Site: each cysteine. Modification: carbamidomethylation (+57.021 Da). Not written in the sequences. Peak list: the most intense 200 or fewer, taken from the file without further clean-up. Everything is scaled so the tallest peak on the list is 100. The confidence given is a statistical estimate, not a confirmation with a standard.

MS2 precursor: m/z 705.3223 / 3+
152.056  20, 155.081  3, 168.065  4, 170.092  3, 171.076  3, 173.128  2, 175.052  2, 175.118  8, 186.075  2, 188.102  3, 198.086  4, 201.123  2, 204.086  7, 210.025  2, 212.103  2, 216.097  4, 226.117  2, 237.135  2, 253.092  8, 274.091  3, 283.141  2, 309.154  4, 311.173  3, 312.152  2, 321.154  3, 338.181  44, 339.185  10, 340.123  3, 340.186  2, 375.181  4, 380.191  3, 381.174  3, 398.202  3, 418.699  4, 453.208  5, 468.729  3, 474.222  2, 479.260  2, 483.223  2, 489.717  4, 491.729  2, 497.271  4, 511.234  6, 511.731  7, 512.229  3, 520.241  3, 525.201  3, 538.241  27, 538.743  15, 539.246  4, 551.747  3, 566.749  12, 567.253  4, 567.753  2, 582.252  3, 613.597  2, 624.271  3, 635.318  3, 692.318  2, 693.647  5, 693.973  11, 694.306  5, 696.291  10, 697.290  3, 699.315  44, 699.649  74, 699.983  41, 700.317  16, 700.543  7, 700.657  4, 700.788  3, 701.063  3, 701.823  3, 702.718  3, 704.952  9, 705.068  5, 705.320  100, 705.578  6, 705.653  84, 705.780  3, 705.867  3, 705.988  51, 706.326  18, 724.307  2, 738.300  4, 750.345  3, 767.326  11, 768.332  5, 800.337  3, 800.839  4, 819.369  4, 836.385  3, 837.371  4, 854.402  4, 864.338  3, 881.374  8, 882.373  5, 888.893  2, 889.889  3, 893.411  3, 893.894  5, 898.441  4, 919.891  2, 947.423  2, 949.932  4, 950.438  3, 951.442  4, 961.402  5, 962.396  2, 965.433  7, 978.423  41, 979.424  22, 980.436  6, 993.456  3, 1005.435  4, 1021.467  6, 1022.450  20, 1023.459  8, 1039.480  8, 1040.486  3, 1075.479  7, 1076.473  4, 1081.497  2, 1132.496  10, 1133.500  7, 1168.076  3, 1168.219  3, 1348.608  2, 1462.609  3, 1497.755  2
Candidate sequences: {"QSLSVHDSQGPPNANEDYR": "99%"}
Modified residues: none; Monoisotopic mass: 2112.9461 Da; Bonds covered: 15 of 18; Observed mass: 2112.945 Da; Residues the ladder does not order: L3-V5, D7-S8
Labelled peaks: 705.320 = precursor+++, 705.653 = precursor+++ isotope, 699.649 = precursor-NH3+++, 705.988 = precursor+++ 2nd isotope, 699.315 = precursor-H2O+++, 338.181 = y2, 699.983 = precursor-NH3+++ isotope, 978.423 = y8, 538.241 = y9++, 979.424 = y8 isotope, 1022.450 = b10-NH3, 706.326 = precursor+++ 3rd isotope, 700.317 = precursor-NH3+++ 2nd isotope, 538.743 = y9++ isotope, 566.749 = y10++, 767.326 = y6, 696.291 = y5, 339.185 = y2 isotope, 1132.496 = y10, 881.374 = y7, 175.118 = y1, 1023.459 = b10-NH3 isotope, 1039.480 = b10, 253.092 = internal HD, 1075.479 = y9, 1133.500 = y10 isotope, 511.731 = b10-NH3++, 965.433 = b9-NH3, 1021.467 = b10-H2O, 511.234 = b10-H2O++, 980.436 = y8 2nd isotope, 882.373 = y7 isotope, 961.402 = y8-NH3, 453.208 = y3, 768.332 = y6 isotope, 198.086 = b2-H2O, 216.097 = b2, 1076.473 = y9 isotope, 418.699 = b8-H2O++, 539.246 = y9++ 2nd isotope, 700.657 = precursor-NH3+++ 3rd isotope, 375.181 = b7-H2O++, 854.402 = b8, 567.253 = y10++ isotope, 497.271 = b5-H2O, 837.371 = b8-NH3, 309.154 = internal PPN, 489.717 = y8++, 800.839 = y14++ isotope, 949.932 = y17++, 1462.609 = y13, 321.154 = y2-NH3, 380.191 = internal QGPP, 950.438 = y17++ isotope, 340.123 = internal HDS, 155.081 = internal GP, 188.102 = a2, 582.252 = y4, 311.173 = b3-H2O, 993.456 = y18++, 635.318 = b6-NH3, 836.385 = b8-H2O, 398.202 = b4-H2O, 520.241 = b10++, 800.337 = y14++, 1040.486 = b10 isotope, 512.229 = b10-NH3++ isotope, 697.290 = y5 isotope, 750.345 = b7-NH3, 864.338 = y7-NH3, 962.396 = y8-NH3 isotope, 340.186 = y2 2nd isotope, 173.128 = internal SL-CO, 888.893 = b17++, 567.753 = y10++ 2nd isotope, 201.123 = internal SL, 483.223 = b9-NH3++, 283.141 = internal QGP, 237.135 = internal VH, 491.729 = b9++, 212.103 = internal PN, 312.152 = b3-NH3

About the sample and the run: The enzyme used for digestion was trypsin. Fragmentation type: HCD.